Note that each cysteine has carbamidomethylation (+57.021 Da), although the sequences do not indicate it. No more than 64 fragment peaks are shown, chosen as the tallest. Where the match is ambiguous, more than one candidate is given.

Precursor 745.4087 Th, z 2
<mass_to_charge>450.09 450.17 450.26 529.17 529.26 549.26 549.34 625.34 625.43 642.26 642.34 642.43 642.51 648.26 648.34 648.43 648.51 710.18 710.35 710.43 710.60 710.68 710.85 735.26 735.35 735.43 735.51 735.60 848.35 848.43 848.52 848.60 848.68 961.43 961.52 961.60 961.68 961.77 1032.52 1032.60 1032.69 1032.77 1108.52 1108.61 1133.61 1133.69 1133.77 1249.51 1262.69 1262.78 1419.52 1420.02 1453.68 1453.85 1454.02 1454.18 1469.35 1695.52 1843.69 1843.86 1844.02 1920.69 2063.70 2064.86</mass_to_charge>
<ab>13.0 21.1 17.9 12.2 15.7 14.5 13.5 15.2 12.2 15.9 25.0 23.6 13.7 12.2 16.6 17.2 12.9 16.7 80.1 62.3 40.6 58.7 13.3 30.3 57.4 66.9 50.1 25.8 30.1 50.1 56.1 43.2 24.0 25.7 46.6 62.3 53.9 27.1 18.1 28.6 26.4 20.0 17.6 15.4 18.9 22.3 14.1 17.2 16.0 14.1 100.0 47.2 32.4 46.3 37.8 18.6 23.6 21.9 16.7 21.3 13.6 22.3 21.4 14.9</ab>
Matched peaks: y4 at 450.17, y5 at 549.26, y6 at 648.43, y7 at 735.43, y8 at 848.52, y9 at 961.60, y10 at 1032.60, y11 at 1133.69, y12 at 1262.69, b5 at 529.26, b6 at 642.34, b6-NH3 at 625.34
Top hit: INETAIISVVSSEK
Match confidence: probable, 90%
Modifications: none
Theoretical neutral mass: 1488.8035 Da
Protein match: DAK2 domain fusion YloV family protein (TS59_0528, A0AAE2JSV3)
Location: 328-341
Neutral mass: 1488.803 Da

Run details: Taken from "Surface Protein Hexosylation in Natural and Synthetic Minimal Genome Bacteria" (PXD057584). The study's record names Mycoplasmoides genitalium G37 and Mycoplasma mycoides subsp. capri str. GM12. Sample details: strain: JCVI-Syn3A; material: membrane-enriched cell fraction; genotype: synthetic minimal genome; medium: SP4 medium with 3 mg/mL maltose; time: stationary phase; extract: trypsin/Lys-C digest, C18 cleanup. The proteins underwent trypsin digestion. Mass spectrometer used: LTQ Orbitrap Velos Pro. Fragments were measured at unit resolution, so match them within 0.5 m/z.